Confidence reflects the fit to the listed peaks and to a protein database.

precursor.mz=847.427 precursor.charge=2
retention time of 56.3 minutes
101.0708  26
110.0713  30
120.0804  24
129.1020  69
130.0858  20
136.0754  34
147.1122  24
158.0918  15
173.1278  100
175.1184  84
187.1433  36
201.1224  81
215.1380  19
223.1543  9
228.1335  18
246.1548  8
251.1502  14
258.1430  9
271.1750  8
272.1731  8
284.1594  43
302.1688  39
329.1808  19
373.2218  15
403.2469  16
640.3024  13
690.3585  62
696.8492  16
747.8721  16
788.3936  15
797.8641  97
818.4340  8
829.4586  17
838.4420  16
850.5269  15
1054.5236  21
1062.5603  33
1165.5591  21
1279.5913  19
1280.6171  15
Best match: TVTINCPFKTENAQK, probability 99%
Calculated monoisotopic mass: 1692.8505 Da
Intensity explained: 58%
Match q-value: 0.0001
Species: Homo sapiens
Measured neutral mass: 1692.839 Da
Peaks accounted for: 147.11 [y1] | 818.43 [y7] | 1062.56 [y9] | 1165.56 [y10] | 1279.59 [y11] | 640.30 [y11^2] | 696.85 [y12^2] | 201.12 [b2] | 302.17 [b3] | 129.10 [y1-H2O] | 130.09 [y1-NH3] | 258.14 [y2-NH3] | 329.18 [y3-NH3] | 788.39 [y14-NH3^2] | 284.16 [b3-H2O] | 173.13 [a2] | 187.14 [TI-CO internal] | 215.14 [TI internal] | 228.13 [IN internal] | 373.22 [PFK internal] | 101.07 [imm(Q)] | 120.08 [imm(F)]

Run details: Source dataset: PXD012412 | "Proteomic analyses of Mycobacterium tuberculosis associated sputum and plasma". Species listed for the study: Mycobacterium tuberculosis and Homo sapiens. Conditions of this sample: extract: FASP tryptic digest. Cleaved with trypsin. Fragmentation was carried out by HCD, with Q Exactive as the instrument.